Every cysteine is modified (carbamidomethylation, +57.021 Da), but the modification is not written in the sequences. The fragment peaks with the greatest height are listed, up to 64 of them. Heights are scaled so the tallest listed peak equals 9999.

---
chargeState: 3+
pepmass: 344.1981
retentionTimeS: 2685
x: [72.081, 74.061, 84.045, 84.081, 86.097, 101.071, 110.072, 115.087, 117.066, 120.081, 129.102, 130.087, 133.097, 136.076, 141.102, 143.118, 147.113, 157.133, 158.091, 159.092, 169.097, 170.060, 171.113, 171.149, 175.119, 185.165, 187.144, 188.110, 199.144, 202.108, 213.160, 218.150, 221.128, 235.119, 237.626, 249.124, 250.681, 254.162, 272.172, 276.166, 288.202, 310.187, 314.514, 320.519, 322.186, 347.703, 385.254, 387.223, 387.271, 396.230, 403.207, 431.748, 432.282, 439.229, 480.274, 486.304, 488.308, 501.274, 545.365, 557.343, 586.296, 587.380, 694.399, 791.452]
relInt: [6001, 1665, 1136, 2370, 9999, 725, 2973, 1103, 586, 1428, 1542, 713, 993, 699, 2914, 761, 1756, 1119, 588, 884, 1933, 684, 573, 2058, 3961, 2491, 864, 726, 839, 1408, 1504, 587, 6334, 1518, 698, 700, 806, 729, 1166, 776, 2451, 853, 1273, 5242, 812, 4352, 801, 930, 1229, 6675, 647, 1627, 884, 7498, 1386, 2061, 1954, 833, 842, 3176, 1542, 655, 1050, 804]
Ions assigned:
* 175.119 = y1 +R
* 272.172 = y2 +P
* 385.254 = y3 +L
* 486.304 = y4 +T
* 557.343 = y5 +A
* 694.399 = y6 +H
* 347.703 = y6++
* 791.452 = y7 +P
* 396.230 = y7++
* 431.748 = y8++ +A
* 480.274 = y9++ +P
* 320.519 = y9+++
* 169.097 = b2 +AP
* 237.626 = b5++ +APH
* 158.091 = y1-NH3
* 254.162 = y2-H2O
* 387.223 = y7-H2O++
* 141.102 = a2
* 403.207 = internal PAPH
* 74.061 = imm T
* 86.097 = imm L/I
* 110.072 = imm H
ID: APAPHATLPR (confidence 99%)
Theoretical neutral mass: 1029.5720 Da
Precursor error: +0.5 ppm
Cleavages seen: 9 of 9
Protein match: Fatty acid synthase (FASN, P49327)
Taxon: Homo sapiens
Order taken from the database: none

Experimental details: The biological material was derived from Homo sapiens. Frag. method: HCD.